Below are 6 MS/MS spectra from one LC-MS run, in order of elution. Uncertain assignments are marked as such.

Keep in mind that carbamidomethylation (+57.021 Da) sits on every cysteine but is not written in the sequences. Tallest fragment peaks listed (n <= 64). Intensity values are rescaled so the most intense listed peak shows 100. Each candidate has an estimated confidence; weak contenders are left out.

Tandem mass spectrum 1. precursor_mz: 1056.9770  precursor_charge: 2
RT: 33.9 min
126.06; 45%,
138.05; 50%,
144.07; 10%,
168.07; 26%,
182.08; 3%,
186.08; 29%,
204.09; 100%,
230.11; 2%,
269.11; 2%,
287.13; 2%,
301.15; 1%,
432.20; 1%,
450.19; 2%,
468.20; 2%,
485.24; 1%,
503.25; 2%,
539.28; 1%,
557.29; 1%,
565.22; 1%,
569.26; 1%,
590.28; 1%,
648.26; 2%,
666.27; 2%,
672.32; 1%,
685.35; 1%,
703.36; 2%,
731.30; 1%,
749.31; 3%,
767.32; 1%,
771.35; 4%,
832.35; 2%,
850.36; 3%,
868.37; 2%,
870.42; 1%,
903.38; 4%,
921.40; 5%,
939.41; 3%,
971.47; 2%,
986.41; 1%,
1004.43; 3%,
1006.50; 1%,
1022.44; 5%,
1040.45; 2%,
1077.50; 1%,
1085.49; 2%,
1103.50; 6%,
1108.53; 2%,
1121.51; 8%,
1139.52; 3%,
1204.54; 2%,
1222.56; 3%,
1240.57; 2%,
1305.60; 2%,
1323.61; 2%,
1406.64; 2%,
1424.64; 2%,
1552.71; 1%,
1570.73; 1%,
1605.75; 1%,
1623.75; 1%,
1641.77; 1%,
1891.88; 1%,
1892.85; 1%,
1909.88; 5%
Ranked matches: {"GTGAYDTTTATVTTTQASY and O-linked sugar of composition HexNAc1 (+203.079 Da), position not fixed by the fragments": "90%"}
Neutral mass: 2111.939 Da
Fragment matches: 138.05 (oxonium HexNAc fragment), 144.07 (oxonium HexNAc fragment), 168.07 (oxonium HexNAc-2H2O), 182.08 (y1), 186.08 (oxonium HexNAc-H2O), 204.09 (oxonium HexNAc), 230.11 (internal TQ), 269.11 (y2), 287.13 (b4), 301.15 (internal TQA), 450.19 (b5), 468.20 (y4), 565.22 (b6), 569.26 (y5), 648.26 (b7-H2O), 666.27 (b7), 749.31 (b8-H2O), 767.32 (b8), 771.35 (y7), 850.36 (b9-H2O), 868.37 (b9), 870.42 (y8), 921.40 (b10-H2O), 939.41 (b10), 971.47 (y9), 1022.44 (b11-H2O), 1040.45 (b11), 1121.51 (b12-H2O), 1139.52 (b12), 1222.56 (b13-H2O), 1240.57 (b13), 1323.61 (b14-H2O), 1424.64 (b15-H2O), 1552.71 (b16-H2O), 1570.73 (b16), 1623.75 (y15), 1641.77 (b17), 1909.88 (Y0)

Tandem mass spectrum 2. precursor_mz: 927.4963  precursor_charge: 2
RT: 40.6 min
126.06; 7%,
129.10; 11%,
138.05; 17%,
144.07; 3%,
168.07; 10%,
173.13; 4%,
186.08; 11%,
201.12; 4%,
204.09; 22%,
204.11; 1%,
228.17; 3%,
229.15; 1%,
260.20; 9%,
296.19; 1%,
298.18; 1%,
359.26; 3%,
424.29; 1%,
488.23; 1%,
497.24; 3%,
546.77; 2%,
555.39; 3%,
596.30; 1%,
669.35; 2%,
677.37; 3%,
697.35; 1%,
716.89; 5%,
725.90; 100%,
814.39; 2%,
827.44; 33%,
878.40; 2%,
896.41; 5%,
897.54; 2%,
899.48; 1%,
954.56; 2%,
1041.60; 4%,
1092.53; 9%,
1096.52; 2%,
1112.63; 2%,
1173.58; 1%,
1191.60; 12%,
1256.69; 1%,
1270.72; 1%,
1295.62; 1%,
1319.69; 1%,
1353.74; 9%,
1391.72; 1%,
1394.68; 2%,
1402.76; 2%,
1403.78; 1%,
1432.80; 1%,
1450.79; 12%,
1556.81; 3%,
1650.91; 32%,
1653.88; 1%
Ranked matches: {"SLPPGSASGPTGSPVVKL with O-linked sugar of composition HexNAc1 (+203.079 Da); the site is not settled": "90%"}
Neutral mass: 1852.978 Da
Fragment matches: 138.05 (oxonium HexNAc fragment), 144.07 (oxonium HexNAc fragment), 168.07 (oxonium HexNAc-2H2O), 173.13 (a2), 186.08 (oxonium HexNAc-H2O), 201.12 (b2), 204.09 (oxonium HexNAc), 228.17 (internal VK), 260.20 (y2), 296.19 (internal PVV), 298.18 (b3), 359.26 (y3), 424.29 (internal PVVK), 497.24 (internal PPGSAS), 555.39 (y5), 669.35 (a8), 677.37 (y15 2+), 697.35 (b8), 716.89 (y16-H2O 2+), 725.90 (y16 2+), 897.54 (y9), 954.56 (y10), 1041.60 (y11), 1096.52 (b13), 1112.63 (y12), 1256.69 (y14), 1353.74 (y15), 1391.72 (b16), 1450.79 (y16), 1650.91 (Y0)

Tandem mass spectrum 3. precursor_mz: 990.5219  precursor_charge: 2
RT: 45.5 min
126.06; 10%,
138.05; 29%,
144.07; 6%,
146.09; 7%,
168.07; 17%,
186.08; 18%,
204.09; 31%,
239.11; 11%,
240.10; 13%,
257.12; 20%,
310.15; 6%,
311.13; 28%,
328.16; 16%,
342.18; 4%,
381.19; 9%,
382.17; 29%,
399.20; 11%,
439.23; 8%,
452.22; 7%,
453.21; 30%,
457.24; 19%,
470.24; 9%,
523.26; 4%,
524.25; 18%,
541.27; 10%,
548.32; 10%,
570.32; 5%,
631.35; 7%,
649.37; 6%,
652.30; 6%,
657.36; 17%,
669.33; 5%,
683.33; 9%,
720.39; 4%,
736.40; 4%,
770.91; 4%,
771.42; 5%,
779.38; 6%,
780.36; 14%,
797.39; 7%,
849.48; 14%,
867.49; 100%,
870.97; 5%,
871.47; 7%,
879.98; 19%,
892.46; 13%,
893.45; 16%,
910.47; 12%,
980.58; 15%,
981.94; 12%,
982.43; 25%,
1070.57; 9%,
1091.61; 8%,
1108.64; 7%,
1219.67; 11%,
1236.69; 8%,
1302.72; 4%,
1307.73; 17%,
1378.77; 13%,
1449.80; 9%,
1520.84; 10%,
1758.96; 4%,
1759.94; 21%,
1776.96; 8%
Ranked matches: {"QQAAAAQQIPISLHTSL with O-linked sugar of composition HexNAc1 (+203.079 Da) (unlocalised)": "90%"}
Neutral mass: 1979.029 Da
Fragment matches: 138.05 (oxonium HexNAc fragment), 144.07 (oxonium HexNAc fragment), 168.07 (oxonium HexNAc-2H2O), 186.08 (oxonium HexNAc-H2O), 204.09 (oxonium HexNAc), 239.11 (b2-H2O), 240.10 (b2-NH3), 257.12 (b2), 310.15 (b3-H2O), 311.13 (b3-NH3), 328.16 (b3), 342.18 (internal QAAA), 381.19 (b4-H2O), 382.17 (b4-NH3), 399.20 (b4), 439.23 (y4-H2O), 452.22 (b5-H2O), 453.21 (b5-NH3), 457.24 (y4), 470.24 (b5), 523.26 (b6-H2O), 524.25 (b6-NH3), 541.27 (b6), 548.32 (internal PISLH), 570.32 (y5), 649.37 (internal PISLHT), 652.30 (b7-NH3), 657.36 (y6), 669.33 (b7), 720.39 (b14-H2O 2+), 770.91 (b15-H2O 2+), 771.42 (b15-H2O 2+ isotope), 779.38 (b8-H2O), 780.36 (b8-NH3), 797.39 (b8), 849.48 (y8-H2O), 867.49 (y8), 892.46 (b9-H2O), 893.45 (b9-NH3), 910.47 (b9), 980.58 (y9), 1091.61 (y10-NH3), 1108.64 (y10), 1219.67 (y11-NH3), 1236.69 (y11), 1302.72 (b13-H2O), 1307.73 (y12), 1378.77 (y13), 1449.80 (y14), 1520.84 (y15), 1776.96 (Y0)

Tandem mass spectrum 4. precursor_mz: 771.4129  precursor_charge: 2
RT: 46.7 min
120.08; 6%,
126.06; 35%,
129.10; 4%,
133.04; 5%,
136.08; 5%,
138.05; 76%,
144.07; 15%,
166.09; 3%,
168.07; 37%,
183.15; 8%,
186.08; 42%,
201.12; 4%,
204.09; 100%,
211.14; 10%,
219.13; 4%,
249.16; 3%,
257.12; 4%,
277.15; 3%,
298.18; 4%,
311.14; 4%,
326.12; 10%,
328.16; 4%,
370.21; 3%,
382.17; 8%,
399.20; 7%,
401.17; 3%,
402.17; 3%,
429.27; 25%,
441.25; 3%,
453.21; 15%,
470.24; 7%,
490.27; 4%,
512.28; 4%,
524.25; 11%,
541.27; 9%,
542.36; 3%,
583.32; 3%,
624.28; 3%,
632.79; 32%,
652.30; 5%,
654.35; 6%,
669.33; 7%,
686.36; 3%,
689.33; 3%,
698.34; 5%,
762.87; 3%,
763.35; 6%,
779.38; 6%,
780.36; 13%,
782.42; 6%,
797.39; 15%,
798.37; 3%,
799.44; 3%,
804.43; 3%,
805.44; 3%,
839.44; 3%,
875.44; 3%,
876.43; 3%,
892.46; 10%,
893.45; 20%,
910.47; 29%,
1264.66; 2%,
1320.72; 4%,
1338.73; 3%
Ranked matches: {"QQAAAAQQIPIS[Glycan:O-HexNAc1]L": "90%"}
Theoretical neutral mass: 1540.8097 Da
Neutral mass: 1540.811 Da
Fragment matches: 138.05 (oxonium HexNAc fragment), 144.07 (oxonium HexNAc fragment), 168.07 (oxonium HexNAc-2H2O), 183.15 (internal IP-CO), 186.08 (oxonium HexNAc-H2O), 201.12 (y2-H2O), 204.09 (oxonium HexNAc), 211.14 (internal IP), 219.13 (y2), 257.12 (b2), 298.18 (internal PIS), 311.14 (b3-NH3), 328.16 (b3), 370.21 (internal QQI), 382.17 (b4-NH3), 399.20 (b4), 429.27 (y4), 441.25 (internal AQQI), 453.21 (b5-NH3), 470.24 (b5), 524.25 (b6-NH3), 541.27 (b6), 542.36 (y5), 652.30 (b7-NH3), 669.33 (b7), 779.38 (b8-H2O), 780.36 (b8-NH3), 797.39 (b8), 892.46 (b9-H2O), 893.45 (b9-NH3), 910.47 (b9), 1338.73 (Y0)

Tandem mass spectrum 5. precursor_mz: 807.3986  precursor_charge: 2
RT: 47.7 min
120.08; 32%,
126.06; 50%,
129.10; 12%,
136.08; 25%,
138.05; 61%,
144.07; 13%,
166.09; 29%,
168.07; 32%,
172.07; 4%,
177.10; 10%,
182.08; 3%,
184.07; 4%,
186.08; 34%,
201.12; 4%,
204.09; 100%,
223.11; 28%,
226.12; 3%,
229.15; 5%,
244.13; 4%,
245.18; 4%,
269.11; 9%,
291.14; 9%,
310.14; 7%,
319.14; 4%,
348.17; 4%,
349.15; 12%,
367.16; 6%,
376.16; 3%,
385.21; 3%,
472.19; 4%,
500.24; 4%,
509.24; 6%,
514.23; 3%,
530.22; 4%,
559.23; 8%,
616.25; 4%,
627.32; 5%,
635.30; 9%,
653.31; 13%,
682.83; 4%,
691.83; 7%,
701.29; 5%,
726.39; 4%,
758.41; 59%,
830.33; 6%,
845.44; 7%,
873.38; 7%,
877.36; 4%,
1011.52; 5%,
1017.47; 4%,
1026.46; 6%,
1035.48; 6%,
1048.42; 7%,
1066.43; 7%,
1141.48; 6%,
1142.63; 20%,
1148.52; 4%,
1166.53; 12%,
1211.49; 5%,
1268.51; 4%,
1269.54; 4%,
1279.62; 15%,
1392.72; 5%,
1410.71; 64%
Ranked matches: {"MHPSLSPPSTMIL and O-linked sugar of composition HexNAc1 (+203.079 Da), position not fixed by the fragments": "90%"}
Neutral mass: 1612.783 Da
Fragment matches: 138.05 (oxonium HexNAc fragment), 144.07 (oxonium HexNAc fragment), 168.07 (oxonium HexNAc-2H2O), 186.08 (oxonium HexNAc-H2O), 201.12 (internal SL), 204.09 (oxonium HexNAc), 245.18 (y2), 269.11 (b2), 385.21 (internal PSLS), 509.24 (b10-H2O 2+), 514.23 (internal PPSTM), 627.32 (internal PPSTMI), 635.30 (b6-H2O), 653.31 (b6), 758.41 (y7), 845.44 (y8), 1017.47 (b10-H2O), 1035.48 (b10), 1148.52 (b11-H2O), 1166.53 (b11), 1279.62 (b12), 1410.71 (Y0)

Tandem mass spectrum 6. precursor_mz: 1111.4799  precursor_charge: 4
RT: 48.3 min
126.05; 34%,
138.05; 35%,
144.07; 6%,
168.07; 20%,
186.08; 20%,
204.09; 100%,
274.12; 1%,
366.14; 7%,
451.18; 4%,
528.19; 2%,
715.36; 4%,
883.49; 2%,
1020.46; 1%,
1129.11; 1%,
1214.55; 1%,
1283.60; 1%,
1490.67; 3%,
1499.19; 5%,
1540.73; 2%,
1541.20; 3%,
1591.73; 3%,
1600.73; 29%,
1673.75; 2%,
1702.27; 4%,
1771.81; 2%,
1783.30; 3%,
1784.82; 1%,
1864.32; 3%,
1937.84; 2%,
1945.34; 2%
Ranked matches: no confident match
Neutral mass: 4441.890 Da

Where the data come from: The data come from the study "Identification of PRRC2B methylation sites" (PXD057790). The origin of the sample is Homo sapiens. The study asks whether arginines in the RG-rich regions of the human RNA-binding protein PRRC2B are methylated. HA-tagged PRRC2B was immunoprecipitated from transfected HEK 293T cells, digested with chymotrypsin and analysed by LC-MS/MS to map methylated arginines. Sample conditions: strain: HEK 293T; extract: chymotrypsin digest. Proteins were subjected to digestion with chymotrypsin. For these measurements the instrument was Q Exactive and fragmentation was done by HCD.